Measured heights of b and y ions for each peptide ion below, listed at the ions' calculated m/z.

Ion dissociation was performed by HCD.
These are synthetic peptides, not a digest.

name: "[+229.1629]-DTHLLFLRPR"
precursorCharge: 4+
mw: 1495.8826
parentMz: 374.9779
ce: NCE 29
mz: [175.119,271.182,272.172,292.156,344.716,345.197,348.698,351.222,384.905,401.258,405.240,409.247,446.245,457.800,478.774,526.330,541.357,583.304,688.425]
intensity: [50,10,80,150,120,440,60,260,330,610,50,10,210,1000,20,50,20,120,30]
label: ["y1","y4++","y2","b3++","y5++","b1","b4++","y8+++","y9+++","y6++","b5++","b8+++","b2","y7++","b6++","y8++","y4","b3","y5"]

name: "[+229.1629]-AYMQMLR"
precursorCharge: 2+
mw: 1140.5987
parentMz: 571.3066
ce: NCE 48
mz: [175.119,288.203,301.207,419.243,464.271,547.302,595.311,678.343,723.370,841.406,854.410]
intensity: [760,120,540,70,1000,60,630,60,370,40,30]
label: ["y1","y2","b1","y3","b2","y4","b3","y5","b4","y6","b5"]

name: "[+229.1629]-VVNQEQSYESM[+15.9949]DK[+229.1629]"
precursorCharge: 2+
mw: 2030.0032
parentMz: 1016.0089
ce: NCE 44
mz: [329.239,376.276,428.307,491.303,542.350,670.409,799.451,927.510,1014.542,1177.605,1306.648]
intensity: [1000,730,370,120,240,120,130,80,50,20,20]
label: ["b1","y1","b2","y2","b3","b4","b5","b6","b7","b8","b9"]

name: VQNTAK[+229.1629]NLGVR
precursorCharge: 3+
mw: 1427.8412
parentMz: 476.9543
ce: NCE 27
mz: [175.119,228.134,331.209,342.177,458.301,493.819,544.343,549.827,558.336,601.364,665.394]
intensity: [30,130,40,10,60,120,120,10,30,1000,110]
label: ["y1","b2","y3","b3","y6++","y7++","y8++","b8++","y5","y9++","y10++"]

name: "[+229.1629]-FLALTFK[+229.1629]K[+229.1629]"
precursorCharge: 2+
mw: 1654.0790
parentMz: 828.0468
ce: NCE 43
mz: [376.276,377.239,490.323,491.328,547.871,561.360,583.389,639.931,640.413,674.444,733.534,775.492,880.602,922.560,981.650,1094.734,1165.771,1278.855,1279.818]
intensity: [340,1000,730,150,30,790,30,30,50,320,210,170,150,50,200,130,130,80,50]
label: ["y1","b1","b2","y4++","y5++","b3","y6++","y7++","b7++","b4","y2","b5","y3","b6","y4","y5","y6","y7","b7"]

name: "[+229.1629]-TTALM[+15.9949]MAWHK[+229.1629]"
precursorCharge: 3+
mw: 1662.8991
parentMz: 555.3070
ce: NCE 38
mz: [257.171,331.218,350.211,376.276,385.729,432.266,451.249,503.303,513.335,616.387,699.414,763.422,770.451,894.463,901.492,965.500,1151.579]
intensity: [760,40,250,980,90,70,80,420,1000,700,670,340,130,90,270,100,10]
label: ["y2++","b1","y3++","y1","y4++","b2","y5++","b3","y2","b4","y3","b5","y4","b6","y5","b7","b8"]

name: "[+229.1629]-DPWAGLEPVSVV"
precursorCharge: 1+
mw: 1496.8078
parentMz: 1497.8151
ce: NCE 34
mz: [345.197,442.250,500.308,628.329,629.350,699.366,756.388,869.472,870.493,998.514,1095.567,1153.625,1194.636,1281.668,1380.736]
intensity: [800,80,100,330,20,490,520,560,30,1000,110,40,100,70,40]
label: ["b1","b2","y5","b3","y6","b4","b5","b6","y9","b7","b8","y11","b9","b10","b11"]

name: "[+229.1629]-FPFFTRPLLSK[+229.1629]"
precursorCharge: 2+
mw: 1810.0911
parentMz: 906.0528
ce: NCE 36
mz: [376.276,377.239,463.308,471.819,474.291,513.292,522.342,576.392,595.877,618.361,621.360,674.903,689.476,717.937,768.428,786.529,869.476,942.630,1025.577,1043.677,1190.746,1235.714,1337.814,1348.798,1434.867]
intensity: [130,890,140,10,40,20,20,70,20,10,80,20,20,400,70,430,50,30,110,60,70,20,60,30,1000]
label: ["y1","b1","y2","y6++","b2","b6++","y7++","y3","y8++","b8++","b3","b9++","y4","y10++","b4","y5","b5","y6","b6","y7","y8","b8","y9","b9","y10"]

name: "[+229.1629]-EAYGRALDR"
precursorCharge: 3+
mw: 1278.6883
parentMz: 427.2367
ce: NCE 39
mz: [175.119,290.146,315.688,344.198,359.213,403.230,403.722,425.730,430.250,439.240,461.249,474.267,495.782,553.296,593.313,650.335]
intensity: [1000,110,20,30,220,120,190,40,410,80,190,220,50,210,80,50]
label: ["y1","y2","y5++","y6++","b1","y3","b5++","y7++","b2","b6++","y8++","y4","b7++","b8++","b3","b4"]

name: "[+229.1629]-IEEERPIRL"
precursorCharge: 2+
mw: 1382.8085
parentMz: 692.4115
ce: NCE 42
mz: [132.102,288.203,327.724,343.254,392.245,443.745,456.767,472.297,492.272,498.340,548.814,601.339,626.864,654.441,730.382,783.484,886.483,912.526,1041.569]
intensity: [33,233,67,867,67,333,100,933,67,800,167,1000,1000,233,700,200,167,133,133]
label: ["y1","y2","y5++","b1","y6++","b5++","y7++","b2","b6++","y4","b7++","b3","b8++","y5","b4","y6","b5","y7","y8"]

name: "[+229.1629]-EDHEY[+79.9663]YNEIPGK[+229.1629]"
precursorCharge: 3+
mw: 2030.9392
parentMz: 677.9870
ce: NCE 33
mz: [265.679,306.153,370.674,376.276,433.297,474.240,492.189,530.350,573.721,611.299,630.742,643.434,695.263,740.341,983.371]
intensity: [260,30,130,110,120,50,360,1000,100,50,210,40,200,30,10]
label: ["y3++","b3++","b4++","y1","y2","b2","b5++","y3","b6++","b3","b7++","y4","b8++","b4","b5"]

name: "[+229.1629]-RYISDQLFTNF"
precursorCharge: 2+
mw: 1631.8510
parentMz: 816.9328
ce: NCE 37
mz: [166.086,280.129,381.177,386.271,432.742,496.772,549.335,553.314,626.848,662.419,677.372,734.393,749.451,864.478,992.536,1105.620,1252.689,1353.736,1467.779]
intensity: [50,100,30,60,1000,740,30,530,300,30,100,90,30,600,350,230,90,20,10]
label: ["y1","y2","y3","b1","b5++","b6++","b2","b7++","b8++","b3","b9++","b10++","b4","b5","b6","b7","b8","b9","b10"]

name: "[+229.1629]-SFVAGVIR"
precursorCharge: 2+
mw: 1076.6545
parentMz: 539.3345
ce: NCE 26
mz: [175.119,288.203,317.202,444.293,464.271,515.330,563.339,614.398,634.376,691.398,761.467,790.466,903.550]
intensity: [880,70,190,40,90,90,160,120,160,440,270,1000,650]
label: ["y1","y2","b1","y4","b2","y5","b3","y6","b4","b5","y7","b6","b7"]